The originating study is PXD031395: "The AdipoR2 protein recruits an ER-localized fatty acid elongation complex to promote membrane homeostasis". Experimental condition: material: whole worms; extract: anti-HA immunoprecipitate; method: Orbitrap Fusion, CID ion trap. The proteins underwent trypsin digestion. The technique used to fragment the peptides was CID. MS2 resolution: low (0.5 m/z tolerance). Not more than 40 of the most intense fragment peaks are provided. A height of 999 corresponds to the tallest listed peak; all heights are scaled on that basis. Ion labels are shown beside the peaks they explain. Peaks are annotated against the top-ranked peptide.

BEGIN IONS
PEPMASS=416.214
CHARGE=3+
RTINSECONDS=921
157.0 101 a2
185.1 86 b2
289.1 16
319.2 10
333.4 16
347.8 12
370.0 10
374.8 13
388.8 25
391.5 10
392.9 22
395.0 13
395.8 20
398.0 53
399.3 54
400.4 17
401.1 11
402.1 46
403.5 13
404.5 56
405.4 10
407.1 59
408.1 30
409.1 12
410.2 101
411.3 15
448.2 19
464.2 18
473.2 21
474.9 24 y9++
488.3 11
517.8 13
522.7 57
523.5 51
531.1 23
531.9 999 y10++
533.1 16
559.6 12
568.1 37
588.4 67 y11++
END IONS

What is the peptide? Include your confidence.
- ALNKEGGEDVSK: 99%

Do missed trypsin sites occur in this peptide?
1 missed, following K4.

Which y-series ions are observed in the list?
y9, y10 and y11.